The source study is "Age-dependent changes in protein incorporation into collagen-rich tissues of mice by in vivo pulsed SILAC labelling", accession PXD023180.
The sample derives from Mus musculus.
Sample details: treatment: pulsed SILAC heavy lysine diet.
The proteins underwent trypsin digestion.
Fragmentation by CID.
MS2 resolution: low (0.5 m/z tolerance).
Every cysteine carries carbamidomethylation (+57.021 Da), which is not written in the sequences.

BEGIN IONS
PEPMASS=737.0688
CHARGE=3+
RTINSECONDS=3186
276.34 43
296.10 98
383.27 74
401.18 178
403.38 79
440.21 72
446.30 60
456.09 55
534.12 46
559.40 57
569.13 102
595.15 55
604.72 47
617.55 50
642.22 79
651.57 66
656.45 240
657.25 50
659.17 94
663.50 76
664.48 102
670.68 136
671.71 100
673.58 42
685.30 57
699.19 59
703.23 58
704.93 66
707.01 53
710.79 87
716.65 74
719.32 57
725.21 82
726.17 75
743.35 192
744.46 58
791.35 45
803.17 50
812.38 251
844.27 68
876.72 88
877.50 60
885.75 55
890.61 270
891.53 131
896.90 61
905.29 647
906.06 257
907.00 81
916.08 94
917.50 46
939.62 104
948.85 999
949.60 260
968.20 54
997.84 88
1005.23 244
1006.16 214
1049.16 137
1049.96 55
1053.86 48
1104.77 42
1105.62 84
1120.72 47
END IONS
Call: LSISGEYNLKTLM(+15.99)SPLGITR 99%
Modifications: oxidation on M13 | Theoretical neutral mass: 2208.1824 Da | Precursor mass error: +1.0 ppm | Intensity explained: 56% | Bond coverage: 13 of 19 | Neutral mass: 2208.185 Da | Order not fixed by the main ion series: L1-S2, Y7-N8, L9-K10, T11-L12, G17-I18, T19-R20
Assigned peaks:
  276.34 y2+
  296.10 b3-H2O+
  383.27 b4-H2O+
  401.18 b4+
  440.21 b5-H2O+
  446.30 y4+
  559.40 y5+
  656.45 y6+
  664.48 y12-H2O++ or y18-H2O+++
  670.68 y18+++
  673.58 y12++
  743.35 y7+
  744.46 y7+ isotope
  812.38 y14++
  876.72 y15++
  890.61 y8+
  891.53 y8+ isotope
  905.29 y16++
  939.62 y17-H2O++
  948.85 y17++
  1005.23 y18++
  1104.77 y10+
  1105.62 b10+